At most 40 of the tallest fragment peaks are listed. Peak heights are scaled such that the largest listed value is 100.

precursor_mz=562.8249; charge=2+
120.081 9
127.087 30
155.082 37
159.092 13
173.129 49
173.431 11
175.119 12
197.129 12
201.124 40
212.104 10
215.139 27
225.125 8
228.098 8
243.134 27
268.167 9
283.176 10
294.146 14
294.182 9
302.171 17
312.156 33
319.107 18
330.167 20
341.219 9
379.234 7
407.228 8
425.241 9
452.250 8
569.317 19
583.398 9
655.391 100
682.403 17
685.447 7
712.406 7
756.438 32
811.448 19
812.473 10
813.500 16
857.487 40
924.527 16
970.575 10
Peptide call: SLLELGHTVR (99%)
Monoisotopic mass: 1123.6350 Da; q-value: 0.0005; Observed mass: 1123.635 Da; Residues whose order the peaks leave open: S1-L2, G6-V9
Peak identities:
120.081 9 ?
127.087 30 ?
155.082 37 ?
159.092 13 ?
173.129 49 a2
173.431 11 ?
175.119 12 y1
197.129 12 ?
201.124 40 b2
212.104 10 ?
215.139 27 ?
225.125 8 ?
228.098 8 ?
243.134 27 ?
268.167 9 ?
283.176 10 ?
294.146 14 ?
294.182 9 ?
302.171 17 ?
312.156 33 ?
319.107 18 ?
330.167 20 ?
341.219 9 ?
379.234 7 ?
407.228 8 ?
425.241 9 b4-H2O
452.250 8 ?
569.317 19 y5
583.398 9 ?
655.391 100 ?
682.403 17 y6
685.447 7 ?
712.406 7 ?
756.438 32 ?
811.448 19 y7
812.473 10 ?
813.500 16 ?
857.487 40 ?
924.527 16 y8
970.575 10 ?

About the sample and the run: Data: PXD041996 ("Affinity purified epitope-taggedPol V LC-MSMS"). In terms of species, the sample is from Arabidopsis thaliana. The sample: strain: T87 cell line; material: cultured cells; genotype: stably expressing 3xFLAG-10xHis-NRPE1 and GFP; extract: anti-FLAG affinity purified Pol V complex; medium: JPL3 medium. Proteins were digested with trypsin. Setup: Q Exactive, HCD.